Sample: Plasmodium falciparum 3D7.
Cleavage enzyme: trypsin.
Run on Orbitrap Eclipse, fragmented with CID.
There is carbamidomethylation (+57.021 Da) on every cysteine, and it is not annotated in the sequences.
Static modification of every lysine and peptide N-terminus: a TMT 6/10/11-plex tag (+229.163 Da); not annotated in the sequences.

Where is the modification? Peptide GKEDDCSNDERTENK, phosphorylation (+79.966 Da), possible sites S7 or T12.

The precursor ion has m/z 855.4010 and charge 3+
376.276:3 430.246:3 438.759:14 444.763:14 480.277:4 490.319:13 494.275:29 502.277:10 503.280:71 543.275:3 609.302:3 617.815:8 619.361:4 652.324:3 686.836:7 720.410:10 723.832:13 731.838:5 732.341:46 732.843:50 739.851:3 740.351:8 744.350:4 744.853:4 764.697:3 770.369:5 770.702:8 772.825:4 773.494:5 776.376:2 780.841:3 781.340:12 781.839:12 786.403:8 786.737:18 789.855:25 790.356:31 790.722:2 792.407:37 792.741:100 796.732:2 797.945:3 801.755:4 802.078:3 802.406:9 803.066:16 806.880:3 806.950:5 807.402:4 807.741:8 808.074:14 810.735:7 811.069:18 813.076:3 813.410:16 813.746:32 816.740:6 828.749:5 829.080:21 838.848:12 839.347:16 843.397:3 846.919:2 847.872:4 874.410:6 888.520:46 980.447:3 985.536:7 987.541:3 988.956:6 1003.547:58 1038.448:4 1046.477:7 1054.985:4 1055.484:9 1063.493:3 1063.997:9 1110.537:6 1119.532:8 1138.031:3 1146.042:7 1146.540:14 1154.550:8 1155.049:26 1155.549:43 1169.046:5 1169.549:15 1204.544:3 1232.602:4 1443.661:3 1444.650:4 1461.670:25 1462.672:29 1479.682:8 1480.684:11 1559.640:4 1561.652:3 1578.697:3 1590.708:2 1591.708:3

What is seen for y5^2+ at 438.759, y6^2+ at 503.280 and y4 at 720.410 fits S7 and does not fit T12. Site = S7; peptide = GKEDDCS(+79.97)NDERTENK.

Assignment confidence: firm
Peak assignments: {"y6^2+": 503.28, "b5": 1003.55, "y10-98^2+ isotope": 732.84, "y10-98^2+": 732.34, "b4": 888.52, "y11-98^2+ isotope": 790.36, "y6-18^2+": 494.28, "b9-98 isotope": 1462.67, "y11-98^2+": 789.86, "b9-98": 1461.67, "y11^2+ isotope": 839.35, "y5^2+": 438.76, "b4^2+": 444.76, "y2": 490.32, "y11^2+": 838.85, "y4": 720.41, "b5^2+": 502.28, "y8^2+": 617.82, "b5-18": 985.54, "b13-98^2+": 988.96, "b3": 773.49, "b7-98": 1232.60, "b9": 1559.64, "y3": 619.36, "y6-18": 987.54, "y1": 376.28, "y10": 1561.65, "b10-98 isotope": 1591.71, "y8-17^2+": 609.30, "y5-17^2+": 430.25, "y11-98": 1578.70, "y9-98^2+": 652.32, "b10-98": 1590.71}